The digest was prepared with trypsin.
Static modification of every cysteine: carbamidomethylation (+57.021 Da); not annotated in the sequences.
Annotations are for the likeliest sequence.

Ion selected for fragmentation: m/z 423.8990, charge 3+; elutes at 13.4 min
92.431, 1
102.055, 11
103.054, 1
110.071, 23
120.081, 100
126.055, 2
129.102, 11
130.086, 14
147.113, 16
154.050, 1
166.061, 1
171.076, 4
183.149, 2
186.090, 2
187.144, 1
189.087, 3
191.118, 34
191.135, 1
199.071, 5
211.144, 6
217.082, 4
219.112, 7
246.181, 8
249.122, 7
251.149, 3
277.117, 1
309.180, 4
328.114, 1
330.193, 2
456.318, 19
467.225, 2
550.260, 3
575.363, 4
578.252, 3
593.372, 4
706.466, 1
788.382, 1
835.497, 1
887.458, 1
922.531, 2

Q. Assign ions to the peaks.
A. 102.055 is immonium E; 110.071 is immonium H; 120.081 is immonium F; 129.102 is y(1)-H2O; 130.086 is y(1)-NH3; 147.113 is y(1); 183.149 is int. PL-CO; 211.144 is int. PL; 246.181 is y(2); 249.122 is b(2); 251.149 is int. LH; 277.117 is int. FE; 456.318 is y(4); 593.372 is y(5); 706.466 is y(6); 835.497 is y(7)

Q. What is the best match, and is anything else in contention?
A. TFEGELHPLVK (prob. 0.99)